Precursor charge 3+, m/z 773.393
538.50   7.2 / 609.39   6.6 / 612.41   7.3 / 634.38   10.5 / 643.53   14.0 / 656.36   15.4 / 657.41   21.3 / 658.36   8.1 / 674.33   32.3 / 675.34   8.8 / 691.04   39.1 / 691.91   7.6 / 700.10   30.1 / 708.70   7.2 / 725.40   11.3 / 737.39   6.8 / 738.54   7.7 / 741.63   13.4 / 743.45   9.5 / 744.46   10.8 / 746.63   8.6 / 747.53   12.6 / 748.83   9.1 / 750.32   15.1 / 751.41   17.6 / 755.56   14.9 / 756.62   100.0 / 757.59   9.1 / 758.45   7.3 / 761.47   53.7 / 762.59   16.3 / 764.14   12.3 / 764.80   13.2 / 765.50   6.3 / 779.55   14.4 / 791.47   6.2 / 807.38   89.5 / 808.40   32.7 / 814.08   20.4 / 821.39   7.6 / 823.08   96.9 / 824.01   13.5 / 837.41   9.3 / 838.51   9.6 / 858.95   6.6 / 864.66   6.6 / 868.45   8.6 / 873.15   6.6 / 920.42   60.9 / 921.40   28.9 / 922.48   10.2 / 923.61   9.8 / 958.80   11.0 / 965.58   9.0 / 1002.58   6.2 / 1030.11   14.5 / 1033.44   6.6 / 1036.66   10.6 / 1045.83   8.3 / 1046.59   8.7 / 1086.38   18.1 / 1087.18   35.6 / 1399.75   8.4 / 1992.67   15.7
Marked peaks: y6 = 750.32, y7 = 807.38, y8 = 920.42, y9 = 1033.44, y14++ = 779.55, y15++ = 823.08, b6 = 674.33, b7 = 761.47, b12++ = 643.53, b13++ = 700.10, b14++ = 756.62, b18++ = 965.58, b19++ = 1030.11, b20++ = 1086.38, y15-H2O++ = 814.08, b6-H2O = 656.36, b6-NH3 = 657.41, b7-H2O = 743.45, b7-NH3 = 744.46, b12-H2O++ = 634.38, b13-H2O++ = 691.04, b14-H2O++ = 747.53, b6-NH3 isotope = 658.36, b6 isotope = 675.34, b7 isotope = 762.59, y7 isotope = 808.40, y8 isotope = 921.40
Interpretation: VLNFTVSPPDNTLIGDDMEIK (confidence 0.90)
Modifications: none; Share of listed intensity explained: 68%; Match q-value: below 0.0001

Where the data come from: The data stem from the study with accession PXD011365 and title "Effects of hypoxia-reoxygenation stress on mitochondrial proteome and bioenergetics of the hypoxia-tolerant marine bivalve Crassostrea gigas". Derived from Magallana gigas. Sample details: material: gill mitochondria; extract: phosphoprotein-enriched mitochondrial proteins. The proteins were cleaved with trypsin. Fragment masses are of low resolution, good to about 0.5 m/z.